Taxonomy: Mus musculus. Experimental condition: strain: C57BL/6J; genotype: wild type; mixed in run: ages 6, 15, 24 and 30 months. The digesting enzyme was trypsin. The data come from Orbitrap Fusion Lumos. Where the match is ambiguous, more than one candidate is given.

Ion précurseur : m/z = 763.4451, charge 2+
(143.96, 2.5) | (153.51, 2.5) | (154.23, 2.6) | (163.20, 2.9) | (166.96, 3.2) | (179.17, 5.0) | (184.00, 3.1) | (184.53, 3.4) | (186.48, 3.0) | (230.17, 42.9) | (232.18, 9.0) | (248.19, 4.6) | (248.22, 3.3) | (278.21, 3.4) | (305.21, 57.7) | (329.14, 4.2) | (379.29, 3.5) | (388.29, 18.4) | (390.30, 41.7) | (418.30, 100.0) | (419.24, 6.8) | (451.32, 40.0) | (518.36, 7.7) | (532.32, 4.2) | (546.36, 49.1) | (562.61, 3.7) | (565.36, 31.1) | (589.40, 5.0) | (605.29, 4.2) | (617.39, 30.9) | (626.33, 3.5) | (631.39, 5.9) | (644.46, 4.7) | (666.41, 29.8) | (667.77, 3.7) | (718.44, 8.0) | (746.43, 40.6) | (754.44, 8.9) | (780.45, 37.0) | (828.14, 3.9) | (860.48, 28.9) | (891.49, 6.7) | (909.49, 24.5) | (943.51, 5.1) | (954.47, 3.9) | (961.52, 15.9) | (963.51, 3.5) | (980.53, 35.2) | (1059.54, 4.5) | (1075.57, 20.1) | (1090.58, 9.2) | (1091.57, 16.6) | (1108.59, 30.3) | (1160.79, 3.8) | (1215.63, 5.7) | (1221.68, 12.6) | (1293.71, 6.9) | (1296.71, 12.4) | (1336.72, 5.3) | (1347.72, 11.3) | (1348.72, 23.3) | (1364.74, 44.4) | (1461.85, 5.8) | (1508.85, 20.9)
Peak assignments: 451.32 y1; 565.36 y2; 666.41 y3; 780.45 y4; 909.49 y5; 980.53 y6; 1108.59 y7; 418.30 b1; 546.36 b2; 617.39 b3; 746.43 b4; 860.48 b5; 961.52 b6; 1075.57 b7; 891.49 y5-H2O; 963.51 y6-NH3; 1090.58 y7-H2O; 1091.57 y7-NH3; 943.51 b6-H2O; 390.30 a1; 518.36 a2; 589.40 a3; 718.44 a4; 754.44 parent-H2O^2+; 329.14 int(QAE); 305.21 whole tag
Best candidate: (+304.21)-IQAENTNK(+304.21)
Confidence: confident
Alternative assignments: -
Mods: a TMTpro tag on the N-terminus and a TMTpro tag on K8
Precursor error: -0.0 ppm
Backbone bonds with an ion: 7 of 7
Stretches of unproven order: none